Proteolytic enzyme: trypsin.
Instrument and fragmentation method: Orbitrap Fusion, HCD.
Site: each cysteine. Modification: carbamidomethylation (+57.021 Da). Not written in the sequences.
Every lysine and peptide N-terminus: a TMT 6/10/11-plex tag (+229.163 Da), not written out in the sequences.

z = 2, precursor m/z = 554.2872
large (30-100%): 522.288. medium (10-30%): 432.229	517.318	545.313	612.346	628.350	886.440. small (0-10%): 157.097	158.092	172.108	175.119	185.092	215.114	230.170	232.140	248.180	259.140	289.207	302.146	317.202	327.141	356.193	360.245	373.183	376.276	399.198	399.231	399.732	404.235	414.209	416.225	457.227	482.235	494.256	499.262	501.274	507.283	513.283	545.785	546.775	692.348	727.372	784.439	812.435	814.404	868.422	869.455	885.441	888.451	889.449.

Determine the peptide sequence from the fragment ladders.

Neutral precursor mass: 1106.560 Da, from m/z 554.2872 at charge 2+.

y ions, from the C-terminus, starting at water plus a proton (19.018):
y1 175.119: +156.101 = R
y2 232.140: +57.021 = G
y4 416.225: +184.085 = a mass that would fit P + S
Gap between the last y ion and the whole peptide (MH+): 691.34 = a gap, not read here

b series, reading in from the N-terminus, initial value a proton (1.007):
b1 317.202: +316.195 = S with the terminal +229.16
b2 432.229: +115.027 = D
b3 545.313: +113.084 = L/I
b4 692.348: +147.035 = M(+15.99)

Together the steps give SDLM(ox)[gap 184.085]GR, with each open stretch written as its mass. Any L could be I.

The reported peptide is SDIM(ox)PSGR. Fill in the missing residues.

PS accounts for the 184.085 gap (calc. 184.085).
The whole peptide comes to 1106.559 Da, against 1106.560 measured.

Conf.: 0.99
Fragment matches:
158.09,y1-NH3
175.12,y1
215.11,y2-NH3
230.17,tag ion
232.14,y2
289.21,a1
302.15,y3-NH3
317.20,b1
399.20,y4-NH3
404.24,a2
416.23,y4
432.23,b2
499.26,y5-CH4SO
517.32,a3
522.29,parent-CH4SO++
545.31,b3
612.35,y6-CH4SO
628.35,b4-CH4SO
692.35,b4
727.37,y7-CH4SO
812.44,b6-CH4SO
869.46,b7-CH4SO